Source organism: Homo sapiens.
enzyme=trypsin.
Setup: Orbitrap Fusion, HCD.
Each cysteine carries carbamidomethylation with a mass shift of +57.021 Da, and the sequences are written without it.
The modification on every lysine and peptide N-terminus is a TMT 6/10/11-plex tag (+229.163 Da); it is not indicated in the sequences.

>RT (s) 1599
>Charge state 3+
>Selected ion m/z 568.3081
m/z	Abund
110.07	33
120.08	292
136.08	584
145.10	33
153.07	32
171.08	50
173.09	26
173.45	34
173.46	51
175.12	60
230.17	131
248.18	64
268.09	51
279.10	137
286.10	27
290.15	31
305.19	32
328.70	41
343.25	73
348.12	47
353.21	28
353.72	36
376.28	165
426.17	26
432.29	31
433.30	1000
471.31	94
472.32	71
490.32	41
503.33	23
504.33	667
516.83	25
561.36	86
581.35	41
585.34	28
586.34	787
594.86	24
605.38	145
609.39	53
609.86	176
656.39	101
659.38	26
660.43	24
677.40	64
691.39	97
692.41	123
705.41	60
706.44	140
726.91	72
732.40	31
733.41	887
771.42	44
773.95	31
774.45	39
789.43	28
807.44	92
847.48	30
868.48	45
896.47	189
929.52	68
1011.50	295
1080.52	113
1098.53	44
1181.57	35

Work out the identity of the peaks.
y1 +K = 376.28, y2 +G = 433.30, y3 +A = 504.33, y4 +T = 605.38, y5 +S = 692.41, y6 +D = 807.44, b1 +L = 343.25, b2 +Q = 471.31, b3 +D = 586.34, b4 +F = 733.41, b5 +Y = 896.47, b6 +D = 1011.50, b7 +S = 1098.53, y6-H2O = 789.43, b7-H2O = 1080.52, b8-H2O = 1181.57, a4 = 705.41, a5 = 868.48, int(TA-CO) = 145.10, int(TA) = 173.09, int(YD) = 279.10, int(DFY) = 426.17, imm(F) = 120.08, imm(Y) = 136.08, tag ion = 230.17

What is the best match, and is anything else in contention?
LQDFYDSTAGK
Conf.: 0.99

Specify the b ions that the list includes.
b1, b2, b3, b4, b5, b6 and b7.